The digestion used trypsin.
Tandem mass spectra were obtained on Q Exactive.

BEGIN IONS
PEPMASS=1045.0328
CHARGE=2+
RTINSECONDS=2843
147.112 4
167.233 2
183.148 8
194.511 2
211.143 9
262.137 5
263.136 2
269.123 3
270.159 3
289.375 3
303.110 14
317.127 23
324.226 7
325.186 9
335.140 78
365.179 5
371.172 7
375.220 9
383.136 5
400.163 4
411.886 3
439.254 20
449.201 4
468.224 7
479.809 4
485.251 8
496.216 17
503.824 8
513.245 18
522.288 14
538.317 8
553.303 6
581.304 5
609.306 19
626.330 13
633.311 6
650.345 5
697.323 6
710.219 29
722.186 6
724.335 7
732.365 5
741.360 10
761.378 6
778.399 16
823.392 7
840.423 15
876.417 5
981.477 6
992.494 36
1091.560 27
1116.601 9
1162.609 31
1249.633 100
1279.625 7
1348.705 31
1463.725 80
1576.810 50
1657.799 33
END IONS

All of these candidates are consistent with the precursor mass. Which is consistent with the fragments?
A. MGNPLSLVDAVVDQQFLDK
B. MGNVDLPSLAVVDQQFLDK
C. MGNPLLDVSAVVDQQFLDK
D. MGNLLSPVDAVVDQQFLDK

The answer is C, MGNPLLDVSAVVDQQFLDK. b and y ions matched to peaks: 13 for A, 10 for B, 20 for C and 10 for D.

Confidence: 99%
Peak annotations:
y1: 147.112
y2: 262.137
y3: 375.220
y4: 522.288
y5: 650.345
y6: 778.399
y8: 992.494
y9: 1091.560
y10: 1162.609
y11: 1249.633
y12: 1348.705
y13: 1463.725
y13^2+: 732.365
y14: 1576.810
b3: 303.110
b4: 400.163
b5: 513.245
b6: 626.330
b7: 741.360
b8: 840.423
y5-17: 633.311
y6-17: 761.378
y7-17: 876.417
b4-17: 383.136
b5-17: 496.216
b6-17: 609.306
b7-17: 724.335
b8-17: 823.392
b10-17: 981.477
a5: 485.251
int PL-28: 183.148
int PL: 211.143
int GNP: 269.123
int PLL: 324.226
int NPL: 325.186
int PLLD: 439.254
int PLLDV: 538.317